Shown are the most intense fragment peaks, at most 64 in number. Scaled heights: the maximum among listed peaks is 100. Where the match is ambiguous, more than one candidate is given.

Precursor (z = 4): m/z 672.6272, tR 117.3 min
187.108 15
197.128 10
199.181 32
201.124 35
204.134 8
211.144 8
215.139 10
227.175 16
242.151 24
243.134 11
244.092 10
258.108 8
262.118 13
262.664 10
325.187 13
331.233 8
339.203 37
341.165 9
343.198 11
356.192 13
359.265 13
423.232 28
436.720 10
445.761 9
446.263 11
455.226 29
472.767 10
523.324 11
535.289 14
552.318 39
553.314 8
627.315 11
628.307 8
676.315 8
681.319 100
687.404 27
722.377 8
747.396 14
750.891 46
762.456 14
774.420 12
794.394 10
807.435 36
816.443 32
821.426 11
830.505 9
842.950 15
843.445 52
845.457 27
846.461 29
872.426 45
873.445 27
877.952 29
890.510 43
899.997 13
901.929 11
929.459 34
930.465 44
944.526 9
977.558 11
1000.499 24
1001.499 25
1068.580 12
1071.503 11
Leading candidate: LGANPVPLQLAIGAEEHFTGVVDLVK (strong)
PTMs: none
Elemental formula: C123H199N31O36
Monoisotopic mass: 2686.4694 Da
Organism: Escherichia coli
Residues the ladder does not order: L1-A3, P5-V6, P7-L8, A14-H17, T19-D23, L24-K26
Marked peaks: 359.265 [y3+], 830.505 [y8+], 977.558 [y9+], 722.377 [y13++], 750.891 [y14++], 807.435 [y15++], 842.950 [y16++], 1068.580 [y20++], 242.151 [b3+], 356.192 [b4+], 552.318 [b6+], 762.456 [b8+], 890.510 [b9+], 535.289 [b6-NH3+], 258.108 [GAE internal], 339.203 [PLQ internal], 523.324 [PLQLA internal]

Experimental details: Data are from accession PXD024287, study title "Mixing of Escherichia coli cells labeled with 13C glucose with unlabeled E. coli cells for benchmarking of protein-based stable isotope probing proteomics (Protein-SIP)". In terms of species, the sample is from Escherichia coli. Experimental condition: strain: K-12; material: cell pellet; medium: M9 minimal medium with glucose. The sample was digested using trypsin. Mass spectrometer: Q Exactive Plus. Fragmentation method: HCD.